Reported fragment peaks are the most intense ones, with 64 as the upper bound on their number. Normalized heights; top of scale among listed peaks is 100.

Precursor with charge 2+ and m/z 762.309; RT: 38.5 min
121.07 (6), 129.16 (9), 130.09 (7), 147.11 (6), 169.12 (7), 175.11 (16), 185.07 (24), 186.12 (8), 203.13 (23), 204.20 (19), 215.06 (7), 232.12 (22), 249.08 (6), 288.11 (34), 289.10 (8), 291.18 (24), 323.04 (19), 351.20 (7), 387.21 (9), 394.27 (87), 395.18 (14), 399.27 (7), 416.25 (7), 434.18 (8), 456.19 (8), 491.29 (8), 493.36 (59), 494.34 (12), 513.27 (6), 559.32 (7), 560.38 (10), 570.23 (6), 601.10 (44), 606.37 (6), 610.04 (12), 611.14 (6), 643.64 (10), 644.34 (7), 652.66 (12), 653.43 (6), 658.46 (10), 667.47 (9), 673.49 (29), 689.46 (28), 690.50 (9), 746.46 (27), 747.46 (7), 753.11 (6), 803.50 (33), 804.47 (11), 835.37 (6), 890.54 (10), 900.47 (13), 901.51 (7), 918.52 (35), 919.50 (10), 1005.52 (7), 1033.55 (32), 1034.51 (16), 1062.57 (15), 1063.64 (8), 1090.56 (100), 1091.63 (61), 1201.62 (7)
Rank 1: DSCQGDS[+27.9949]GGPVVCSGK (tentative, 40%); alternatively something unlisted (tentative, 60%)
Fragment ions:
129.16	y1-18
147.11	y1
175.11	a2
185.07	b2-18
203.13	b2
204.20	y2
288.11	b3-18
291.18	y3
394.27	y4
395.18	y4 isotope
416.25	b4-18
434.18	b4
491.29	b5
493.36	y5
494.34	y5 isotope
606.37	b6
610.04	y13(2+)
689.46	y7
690.50	y7 isotope
746.46	y8
747.46	y8 isotope
803.50	y9
804.47	y9 isotope
835.37	b9
900.47	y10-18
918.52	y10
919.50	y10 isotope
1033.55	y11
1034.51	y11 isotope
1090.56	y12
1091.63	y12 isotope
1201.62	y13-17

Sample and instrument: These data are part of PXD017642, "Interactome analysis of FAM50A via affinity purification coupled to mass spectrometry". Taxonomy: Homo sapiens. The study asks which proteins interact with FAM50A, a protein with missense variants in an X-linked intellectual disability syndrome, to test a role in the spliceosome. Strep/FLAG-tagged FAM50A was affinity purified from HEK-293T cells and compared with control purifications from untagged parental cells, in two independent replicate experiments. The sample: strain: HEK-293T/17; material: cells, whole-cell extract; extract: streptavidin affinity purification, on-bead tryptic digest. For digestion, trypsin was used. The instrument in this experiment was Orbitrap Fusion; ions were fragmented by HCD. Fragments were measured at unit resolution, so match them within 0.5 m/z.